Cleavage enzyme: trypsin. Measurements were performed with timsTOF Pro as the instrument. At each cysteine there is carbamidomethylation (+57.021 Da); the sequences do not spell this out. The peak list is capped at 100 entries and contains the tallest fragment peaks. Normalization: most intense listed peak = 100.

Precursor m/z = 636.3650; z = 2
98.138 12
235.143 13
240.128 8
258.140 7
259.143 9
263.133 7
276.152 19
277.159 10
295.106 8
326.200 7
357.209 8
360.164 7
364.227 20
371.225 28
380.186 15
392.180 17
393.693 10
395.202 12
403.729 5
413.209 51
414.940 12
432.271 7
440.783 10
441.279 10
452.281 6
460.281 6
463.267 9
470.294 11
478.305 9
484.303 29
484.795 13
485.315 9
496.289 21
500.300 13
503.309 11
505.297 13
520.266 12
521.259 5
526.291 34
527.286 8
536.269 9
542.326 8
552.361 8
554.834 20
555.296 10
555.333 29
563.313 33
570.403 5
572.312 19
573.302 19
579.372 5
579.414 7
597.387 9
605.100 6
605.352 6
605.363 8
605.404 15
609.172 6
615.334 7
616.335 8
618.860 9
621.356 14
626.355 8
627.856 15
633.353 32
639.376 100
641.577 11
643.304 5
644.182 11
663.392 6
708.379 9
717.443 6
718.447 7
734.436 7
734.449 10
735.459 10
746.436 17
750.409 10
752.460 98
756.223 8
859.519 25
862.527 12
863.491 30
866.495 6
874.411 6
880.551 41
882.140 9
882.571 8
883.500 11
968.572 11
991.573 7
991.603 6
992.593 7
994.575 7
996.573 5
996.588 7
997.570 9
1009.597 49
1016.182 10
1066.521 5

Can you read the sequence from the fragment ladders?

The precursor at m/z 636.3650 with charge 2+ has a neutral mass of 1270.715 Da.

The y ions, taken from the C-terminus, build up from water plus a proton (19.018):
y2 276.152: +257.134 = possibly A + W, or E + K, or R + T
y3 413.209: +137.057 = H
y4 526.291: +113.082 = L/I
y5 639.376: +113.085 = L/I
y6 752.460: +113.084 = L/I
y7 880.551: +128.091 = K
y8 1009.597: +129.046 = E
From the final y ion to the full peptide (MH+): 262.13 = possibly V + Y

The b series goes from the N-terminus, and its starting value is a proton (1.007):
b2 263.133: +262.126 = possibly V + Y
b3 392.180: +129.047 = E
b4 520.266: +128.086 = K
b5 633.353: +113.087 = L/I
b6 746.436: +113.083 = L/I
b7 859.519: +113.083 = L/I
b8 996.588: +137.069 = H
The whole peptide (MH+ - H2O) lies 257.12 above the last b ion, matching possibly A + W, or E + K

These singly charged ions give only part of the sequence: [262.126 Da]EKLLLH[257.134 Da]. L stands for leucine or isoleucine, which have the same mass.

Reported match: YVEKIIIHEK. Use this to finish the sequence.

262.126 = YV (calculated 262.132)
257.134 = EK (calculated 257.138)
The peptide's calculated mass is 1270.729 Da.

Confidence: firm
Ions assigned: [(639.376, "y5+"), (752.460, "y6+"), (413.209, "y3+"), (1009.597, "y8+"), (880.551, "y7+"), (526.291, "y4+"), (563.313, "b9++"), (633.353, "b5+"), (371.225, "int EKI"), (859.519, "b7+"), (496.289, "y8-H2O++"), (554.834, "y9++"), (364.227, "int IIH"), (276.152, "y2+"), (746.436, "b6+"), (392.180, "b3+"), (627.856, "prec-NH3++"), (380.186, "int IHE"), (235.143, "a2+"), (505.297, "y8++"), (395.202, "y3-H2O+"), (520.266, "b4+"), (470.294, "int VEKI"), (440.783, "y7++"), (734.449, "y6-H2O+"), (616.335, "b5-NH3+"), (357.209, "int VEK"), (605.363, "a5+"), (432.271, "y7-NH3++"), (991.573, "y8-H2O+"), (996.588, "b8+"), (263.133, "b2+"), (718.447, "a6+"), (258.140, "y2-H2O+")]